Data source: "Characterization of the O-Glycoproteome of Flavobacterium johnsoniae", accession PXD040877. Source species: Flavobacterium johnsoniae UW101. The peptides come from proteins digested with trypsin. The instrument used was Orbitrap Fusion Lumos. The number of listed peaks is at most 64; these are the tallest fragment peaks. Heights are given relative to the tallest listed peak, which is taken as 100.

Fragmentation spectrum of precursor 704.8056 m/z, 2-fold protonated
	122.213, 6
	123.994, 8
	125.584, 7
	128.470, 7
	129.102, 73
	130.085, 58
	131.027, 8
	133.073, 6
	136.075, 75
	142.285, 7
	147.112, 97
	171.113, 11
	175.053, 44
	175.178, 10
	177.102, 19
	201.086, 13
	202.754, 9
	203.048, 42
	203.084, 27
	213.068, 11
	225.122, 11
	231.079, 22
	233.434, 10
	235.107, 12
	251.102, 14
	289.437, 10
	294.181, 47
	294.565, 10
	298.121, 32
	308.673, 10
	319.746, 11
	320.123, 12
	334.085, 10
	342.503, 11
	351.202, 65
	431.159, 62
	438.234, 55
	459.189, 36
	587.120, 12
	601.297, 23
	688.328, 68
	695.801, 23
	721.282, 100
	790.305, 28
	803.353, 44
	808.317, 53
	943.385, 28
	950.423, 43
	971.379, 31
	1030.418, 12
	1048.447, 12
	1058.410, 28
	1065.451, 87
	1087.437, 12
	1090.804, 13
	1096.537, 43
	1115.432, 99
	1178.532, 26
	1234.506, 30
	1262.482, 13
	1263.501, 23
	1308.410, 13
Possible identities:
  M[Oxidation]T[Dehydrated]IDFDSYSGFK, probability 0.90
PTMs: oxidation on M1 and dehydration on T2
Calculated mass: 1407.6017 Da
Matched intensity: 70%
Bonds covered: 10 of 11
From protein: SusC-like TonB-dependent receptor (Fjoh_3525, A5FE36)
Protein's organism: Flavobacterium johnsoniae
Residues the ladder does not order: M1-T2
Fragment ions:
mz,ion
129.102,y1-H2O
130.085,y1-NH3
136.075,imm Y
147.112,y1
203.084,a2
213.068,b2-H2O
231.079,b2
251.102,internal SY
294.181,y2
351.202,y3
438.234,y4
459.189,b4
601.297,y5
688.328,y6
695.801,precursor-H2O^2
721.282,b6
790.305,b7-H2O
803.353,y7
808.317,b7
943.385,a8
950.423,y8
971.379,b8
1030.418,a9
1058.410,b9
1065.451,y9
1087.437,a10
1115.432,b10
1178.532,y10